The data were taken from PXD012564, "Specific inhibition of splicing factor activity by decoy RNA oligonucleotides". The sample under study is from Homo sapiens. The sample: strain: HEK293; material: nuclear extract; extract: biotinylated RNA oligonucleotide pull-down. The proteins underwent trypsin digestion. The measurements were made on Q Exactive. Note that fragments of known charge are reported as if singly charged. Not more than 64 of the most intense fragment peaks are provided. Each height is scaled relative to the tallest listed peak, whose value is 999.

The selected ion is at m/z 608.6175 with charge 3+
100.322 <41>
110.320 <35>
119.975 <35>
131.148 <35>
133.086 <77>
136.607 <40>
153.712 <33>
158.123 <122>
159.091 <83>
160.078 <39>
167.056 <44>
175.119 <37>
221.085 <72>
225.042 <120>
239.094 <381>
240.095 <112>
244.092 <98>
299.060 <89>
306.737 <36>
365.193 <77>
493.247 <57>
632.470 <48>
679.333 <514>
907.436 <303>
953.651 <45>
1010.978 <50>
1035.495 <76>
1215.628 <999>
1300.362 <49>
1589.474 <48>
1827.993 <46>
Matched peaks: 175.119 -> y1 +R, 365.193 -> y2 +W(+3.99), 493.247 -> y3 +Q, 679.333 -> y4 +W, 907.436 -> y6 +DL, 1035.495 -> y7 +Q, 159.091 -> Imm-W
Top candidate: MTDQEAIQDLWQW(+3.99)R [40%]